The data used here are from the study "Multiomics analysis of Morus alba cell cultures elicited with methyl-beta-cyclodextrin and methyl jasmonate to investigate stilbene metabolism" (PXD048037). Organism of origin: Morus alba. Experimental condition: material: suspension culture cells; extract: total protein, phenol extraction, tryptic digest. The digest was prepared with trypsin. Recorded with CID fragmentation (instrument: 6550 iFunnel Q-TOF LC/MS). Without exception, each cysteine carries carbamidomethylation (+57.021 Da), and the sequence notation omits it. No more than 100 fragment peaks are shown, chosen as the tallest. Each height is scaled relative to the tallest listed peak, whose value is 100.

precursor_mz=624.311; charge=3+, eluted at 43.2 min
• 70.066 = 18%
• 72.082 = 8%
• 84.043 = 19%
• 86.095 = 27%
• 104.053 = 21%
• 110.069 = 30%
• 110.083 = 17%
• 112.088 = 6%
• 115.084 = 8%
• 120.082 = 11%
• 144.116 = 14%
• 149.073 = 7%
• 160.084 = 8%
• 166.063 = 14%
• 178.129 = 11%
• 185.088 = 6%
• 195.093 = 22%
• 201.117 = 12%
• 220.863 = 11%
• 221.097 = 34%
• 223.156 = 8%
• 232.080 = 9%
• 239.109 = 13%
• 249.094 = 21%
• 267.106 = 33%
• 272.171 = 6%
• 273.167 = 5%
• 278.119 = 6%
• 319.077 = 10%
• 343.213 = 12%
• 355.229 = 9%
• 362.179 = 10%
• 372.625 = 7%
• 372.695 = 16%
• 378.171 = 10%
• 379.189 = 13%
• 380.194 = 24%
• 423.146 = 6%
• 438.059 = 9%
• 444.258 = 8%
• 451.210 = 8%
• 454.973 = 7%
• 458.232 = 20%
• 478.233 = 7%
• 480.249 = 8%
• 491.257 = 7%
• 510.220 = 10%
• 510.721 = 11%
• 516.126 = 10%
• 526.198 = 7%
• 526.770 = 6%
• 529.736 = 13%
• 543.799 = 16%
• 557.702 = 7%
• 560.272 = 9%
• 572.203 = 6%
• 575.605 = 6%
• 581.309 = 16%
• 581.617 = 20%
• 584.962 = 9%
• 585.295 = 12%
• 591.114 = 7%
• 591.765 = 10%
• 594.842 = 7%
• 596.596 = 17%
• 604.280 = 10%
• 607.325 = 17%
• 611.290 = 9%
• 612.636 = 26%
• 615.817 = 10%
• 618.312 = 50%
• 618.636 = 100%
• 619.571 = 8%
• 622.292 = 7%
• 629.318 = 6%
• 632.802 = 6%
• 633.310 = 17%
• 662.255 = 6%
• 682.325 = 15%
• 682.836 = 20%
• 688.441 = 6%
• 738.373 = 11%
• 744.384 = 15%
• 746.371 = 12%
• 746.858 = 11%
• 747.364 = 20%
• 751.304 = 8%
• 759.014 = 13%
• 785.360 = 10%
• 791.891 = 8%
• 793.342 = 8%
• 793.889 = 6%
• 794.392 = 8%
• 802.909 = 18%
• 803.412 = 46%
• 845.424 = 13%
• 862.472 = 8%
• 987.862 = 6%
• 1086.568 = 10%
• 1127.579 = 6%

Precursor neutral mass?
That works out to 1869.911 Da: (m/z − 1.00728) × 3.

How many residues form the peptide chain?
15 residues in total.

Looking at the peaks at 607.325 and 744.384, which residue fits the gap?
Observed 137.059, residue mass 137.059, matched to histidine (H).

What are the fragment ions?
* 272.171 = y2 +PR
* 343.213 = y3 +A
* 444.258 = y4 +T
* 607.325 = y5 +Y
* 744.384 = y6 +H
* 372.695 = y6^2
* 845.424 = y7 +T
* 1086.568 = y9 +IQ
* 746.371 = y12^2 +QNY
* 802.909 = y13^2 +L
* 267.106 = b2 +EH
* 380.194 = b3 +L
* 622.292 = b5 +QN
* 785.360 = b6 +Y
* 632.802 = b10^2
* 478.233 = y8-H2O^2
* 794.392 = y13-NH3^2
* 249.094 = b2-H2O
* 362.179 = b3-H2O
* 604.280 = b5-H2O
* 618.312 = p-H2O^3
* 618.636 = p-NH3^3
* 70.066 = imm(P)
* 84.043 = imm(E-H2O)
* 86.095 = imm(L/I)
* 110.069 = imm(H)
* 112.088 = imm(R-NH3)

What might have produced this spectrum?
EHLQNYIQTHYTAPR
Probability correct: 99%

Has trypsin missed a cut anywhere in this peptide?
Zero missed sites.

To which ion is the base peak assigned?
mz=618.636; ion=p-NH3^3; description=the whole peptide after loss of ammonia